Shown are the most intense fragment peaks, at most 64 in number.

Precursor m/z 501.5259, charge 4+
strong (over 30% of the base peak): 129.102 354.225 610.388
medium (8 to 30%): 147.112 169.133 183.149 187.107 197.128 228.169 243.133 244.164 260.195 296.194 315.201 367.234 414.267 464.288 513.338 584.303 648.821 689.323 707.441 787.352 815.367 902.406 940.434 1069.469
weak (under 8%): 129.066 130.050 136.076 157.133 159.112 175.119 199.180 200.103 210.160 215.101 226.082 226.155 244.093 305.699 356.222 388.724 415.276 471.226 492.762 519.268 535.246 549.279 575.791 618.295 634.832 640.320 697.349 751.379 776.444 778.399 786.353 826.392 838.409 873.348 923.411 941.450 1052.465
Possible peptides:
  KVPVKENEENEPPVVAPK (prob. 99%)
Mass error: +0.5 ppm; Backbone bonds with an ion: 9 of 17; Residues the ladder does not order: K1-V2, P3-N10
Marked peaks: {"y1-H2O": 129.102, "y1": 147.112, "b2-H2O": 210.160, "y2-H2O": 226.155, "b2": 228.169, "y2": 244.164, "int. VPV": 296.194, "y6 2+": 305.699, "y3": 315.201, "y7 2+": 354.225, "int. PVVA": 367.234, "y4": 414.267, "int. PPVVA": 464.288, "y5": 513.338, "b10-NH3 2+": 575.791, "b10 2+": 584.303, "y6": 610.388, "b11 2+": 648.821, "b12 2+": 697.349, "y7": 707.441}

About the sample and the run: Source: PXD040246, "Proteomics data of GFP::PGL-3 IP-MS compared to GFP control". The biological source of the sample is Caenorhabditis elegans. Experimental condition: material: embryos; treatment: heat stress (26 °C); extract: GFP-Trap immunoprecipitation. Proteolysis was carried out with trypsin. The mass spectrometer used was Orbitrap Exploris 480, with HCD as the fragmentation method.